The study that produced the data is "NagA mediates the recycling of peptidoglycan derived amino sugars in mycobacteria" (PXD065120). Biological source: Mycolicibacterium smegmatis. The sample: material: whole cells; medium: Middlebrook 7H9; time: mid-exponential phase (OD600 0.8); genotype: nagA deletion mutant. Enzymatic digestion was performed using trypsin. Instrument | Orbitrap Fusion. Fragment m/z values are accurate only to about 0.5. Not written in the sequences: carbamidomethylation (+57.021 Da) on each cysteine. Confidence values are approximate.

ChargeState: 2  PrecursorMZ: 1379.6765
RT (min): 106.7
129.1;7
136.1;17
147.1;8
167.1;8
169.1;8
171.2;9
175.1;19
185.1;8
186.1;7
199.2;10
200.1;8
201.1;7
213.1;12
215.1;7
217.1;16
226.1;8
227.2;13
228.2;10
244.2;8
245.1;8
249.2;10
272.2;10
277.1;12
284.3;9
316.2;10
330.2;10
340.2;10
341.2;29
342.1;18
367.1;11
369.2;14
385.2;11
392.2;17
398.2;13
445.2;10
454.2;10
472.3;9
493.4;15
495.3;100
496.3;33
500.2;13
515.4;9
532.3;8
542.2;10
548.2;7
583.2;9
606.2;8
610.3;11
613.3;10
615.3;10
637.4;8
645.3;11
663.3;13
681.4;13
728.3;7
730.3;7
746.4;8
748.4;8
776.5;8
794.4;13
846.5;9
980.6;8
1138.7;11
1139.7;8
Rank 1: YIDTSTLTPEDEAALASWLADPGPPK [high, 99%]
Modified residues: none; Share of listed intensity explained: 44%; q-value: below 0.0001; Protein match: DNA polymerase I (polA, I7G3P9); Protein positions: 372-397; Organism: Mycolicibacterium smegmatis; Precursor neutral mass: 2757.338 Da; Order not fixed by the main ion series: Y1-I2, S5-L15, A16-S17, W18-A20
Annotation: y1 at 147.1, y2 at 244.2, y3 at 341.2, y4 at 398.2, y5 at 495.3, y6 at 610.3, y9 at 980.6, y11 at 1138.7, b2 at 277.1, b3 at 392.2, b4 at 493.4, y1-H2O at 129.1, y2-H2O at 226.1, a2 at 249.2, b6-H2O or y7-H2O at 663.3, b6 or y7 at 681.4, y8-H2O or b7-H2O at 776.5, b7 or y8 at 794.4, y5 13C at 496.3, y11 13C at 1139.7